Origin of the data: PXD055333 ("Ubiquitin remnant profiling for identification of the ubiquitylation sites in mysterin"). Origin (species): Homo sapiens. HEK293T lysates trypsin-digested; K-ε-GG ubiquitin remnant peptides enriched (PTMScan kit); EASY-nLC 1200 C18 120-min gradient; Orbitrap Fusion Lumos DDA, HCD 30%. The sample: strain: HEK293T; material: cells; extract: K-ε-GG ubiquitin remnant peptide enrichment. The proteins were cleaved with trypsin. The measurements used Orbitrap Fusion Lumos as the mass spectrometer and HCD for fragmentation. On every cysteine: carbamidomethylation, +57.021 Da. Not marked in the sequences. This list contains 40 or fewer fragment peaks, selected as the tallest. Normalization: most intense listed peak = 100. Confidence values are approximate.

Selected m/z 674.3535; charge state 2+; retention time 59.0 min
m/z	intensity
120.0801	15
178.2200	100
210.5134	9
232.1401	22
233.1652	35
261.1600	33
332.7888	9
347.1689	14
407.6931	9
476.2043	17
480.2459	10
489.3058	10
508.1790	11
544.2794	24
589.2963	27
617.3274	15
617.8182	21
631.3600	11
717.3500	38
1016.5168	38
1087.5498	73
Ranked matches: {"IFAGK[+114.0429]QLEDGR": "99%"}
Elemental formula: C58H94N18O19; Theoretical neutral mass: 1346.6943 Da; Error: -1.3 ppm; Bond coverage: 9 of 10; Order not shown by the fragments: G10-R11
Interpreted peaks: 120.0801 [imm. F], 232.1401 [y2], 233.1652 [a2], 261.1600 [b2], 347.1689 [y3], 476.2043 [y4], 480.2459 [y7++], 544.2794 [y9++], 589.2963 [y5], 617.8182 [y10++], 631.3600 [b5], 717.3500 [y6], 1016.5168 [y8], 1087.5498 [y9]